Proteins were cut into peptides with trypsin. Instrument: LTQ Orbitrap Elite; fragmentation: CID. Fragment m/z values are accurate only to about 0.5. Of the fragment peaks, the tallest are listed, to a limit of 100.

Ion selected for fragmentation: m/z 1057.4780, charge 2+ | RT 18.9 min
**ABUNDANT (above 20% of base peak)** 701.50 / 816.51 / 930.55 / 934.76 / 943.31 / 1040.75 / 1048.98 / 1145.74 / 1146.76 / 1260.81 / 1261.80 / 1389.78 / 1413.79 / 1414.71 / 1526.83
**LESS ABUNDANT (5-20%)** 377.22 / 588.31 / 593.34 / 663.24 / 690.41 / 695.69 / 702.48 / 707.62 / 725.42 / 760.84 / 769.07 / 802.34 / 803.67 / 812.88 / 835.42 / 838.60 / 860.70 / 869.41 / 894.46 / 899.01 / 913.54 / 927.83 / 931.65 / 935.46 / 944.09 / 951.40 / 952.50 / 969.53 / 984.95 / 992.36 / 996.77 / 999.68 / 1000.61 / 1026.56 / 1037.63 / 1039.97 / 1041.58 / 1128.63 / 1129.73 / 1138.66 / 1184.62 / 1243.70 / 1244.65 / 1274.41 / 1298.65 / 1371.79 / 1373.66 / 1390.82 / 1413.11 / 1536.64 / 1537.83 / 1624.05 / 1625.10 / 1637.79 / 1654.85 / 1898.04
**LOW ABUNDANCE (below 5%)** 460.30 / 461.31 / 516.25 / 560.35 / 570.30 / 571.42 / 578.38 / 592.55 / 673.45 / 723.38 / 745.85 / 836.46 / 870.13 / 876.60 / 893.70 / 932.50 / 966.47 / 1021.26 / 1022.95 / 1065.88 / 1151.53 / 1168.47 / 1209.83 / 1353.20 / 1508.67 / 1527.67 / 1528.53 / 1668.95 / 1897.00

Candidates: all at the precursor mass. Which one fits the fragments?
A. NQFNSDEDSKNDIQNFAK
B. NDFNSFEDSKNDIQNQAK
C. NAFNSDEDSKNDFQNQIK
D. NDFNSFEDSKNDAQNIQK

Answer: B

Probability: 99%
Fragment assignments:
y16++: 943.31
y10: 1145.74
y12: 1389.78
y8: 930.55
y11: 1260.81
y6: 701.50
b12: 1413.79
y10 isotope: 1146.76
y7: 816.51
b12 isotope: 1414.71
y11 isotope: 1261.80
b13: 1526.83
b8: 969.53
y8 isotope: 931.65
y15++: 869.41
y10-NH3: 1128.63
y5: 588.31
y14++: 812.88
y12 isotope: 1390.82
y14: 1624.05
b11: 1298.65
y12-H2O: 1371.79
y11-NH3: 1243.70
y13++: 769.07
b3: 377.22
b14: 1654.85
y14-H2O++: 803.67
y15-H2O++: 860.70
b10: 1184.62
y11-NH3 isotope: 1244.65
y8-NH3: 913.54
y6 isotope: 702.48
b8-NH3: 952.50
b6: 725.42
y14 isotope: 1625.10
y10-NH3 isotope: 1129.73
b8-H2O: 951.40
y12++: 695.69
b16 isotope: 1898.04
b14-NH3: 1637.79
b5: 578.38
b13 isotope: 1527.67
b13-H2O: 1508.67
b16: 1897.00
b5-H2O: 560.35
y4: 460.30